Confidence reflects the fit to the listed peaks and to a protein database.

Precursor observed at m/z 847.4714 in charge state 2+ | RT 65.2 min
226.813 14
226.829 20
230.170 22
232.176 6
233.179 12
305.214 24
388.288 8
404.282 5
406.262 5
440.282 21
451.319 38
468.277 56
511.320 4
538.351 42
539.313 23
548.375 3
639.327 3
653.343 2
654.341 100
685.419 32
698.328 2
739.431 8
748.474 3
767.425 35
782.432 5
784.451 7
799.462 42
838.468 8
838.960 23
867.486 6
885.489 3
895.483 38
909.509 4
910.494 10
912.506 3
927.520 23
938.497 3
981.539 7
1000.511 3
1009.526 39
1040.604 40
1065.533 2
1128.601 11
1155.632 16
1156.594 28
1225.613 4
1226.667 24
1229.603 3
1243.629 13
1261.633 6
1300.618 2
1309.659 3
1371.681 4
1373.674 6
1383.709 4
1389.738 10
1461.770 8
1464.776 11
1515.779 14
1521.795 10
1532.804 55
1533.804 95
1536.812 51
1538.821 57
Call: [+304.2071]-YADLQNFSK[+304.2071] [99%]
PTMs: a TMTpro tag on the N-terminus and a TMTpro tag on K9
Formula: C65[13C]14H122N14[15N]4O22
Calculated monoisotopic mass: 1692.9332 Da
Intensity explained: 60%
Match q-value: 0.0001
Protein's organism: Bdellovibrio bacteriovorus
Annotation:
226.813 14 none
226.829 20 none
230.170 22 none
232.176 6 none
233.179 12 none
305.214 24 whole tag
388.288 8 none
404.282 5 none
406.262 5 none
440.282 21 a1
451.319 38 y1
468.277 56 b1
511.320 4 a2
538.351 42 y2
539.313 23 b2
548.375 3 none
639.327 3 none
653.343 2 none
654.341 100 b3
685.419 32 y3
698.328 2 none
739.431 8 a4
748.474 3 none
767.425 35 b4
782.432 5 y4-NH3
784.451 7 none
799.462 42 y4
838.468 8 p-H2O++
838.960 23 p-NH3++
867.486 6 a5
885.489 3 none
895.483 38 b5
909.509 4 y5-H2O
910.494 10 y5-NH3
912.506 3 none
927.520 23 y5
938.497 3 none
981.539 7 none
1000.511 3 none
1009.526 39 b6
1040.604 40 y6
1065.533 2 none
1128.601 11 a7
1155.632 16 y7
1156.594 28 b7
1225.613 4 b8-H2O
1226.667 24 y8
1229.603 3 none
1243.629 13 b8
1261.633 6 none
1300.618 2 none
1309.659 3 none
1371.681 4 none
1373.674 6 none
1383.709 4 none
1389.738 10 none
1461.770 8 none
1464.776 11 none
1515.779 14 none
1521.795 10 none
1532.804 55 none
1533.804 95 none
1536.812 51 none
1538.821 57 none

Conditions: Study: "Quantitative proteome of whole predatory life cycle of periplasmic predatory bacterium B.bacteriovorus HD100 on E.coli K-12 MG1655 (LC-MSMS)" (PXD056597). The sample analysed here came from Bdellovibrio bacteriovorus HD100. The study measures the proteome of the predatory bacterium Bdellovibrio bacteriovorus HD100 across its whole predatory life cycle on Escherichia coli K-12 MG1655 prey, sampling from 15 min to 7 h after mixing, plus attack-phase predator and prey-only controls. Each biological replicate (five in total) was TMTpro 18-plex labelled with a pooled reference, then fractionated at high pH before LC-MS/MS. Experimental condition: strain: HD100 and K-12 MG1655; material: cell pellet; genotype: wild type; medium: Ca/HEPES buffer. Digestion was done with trypsin. Instrument of acquisition: Orbitrap Fusion Lumos.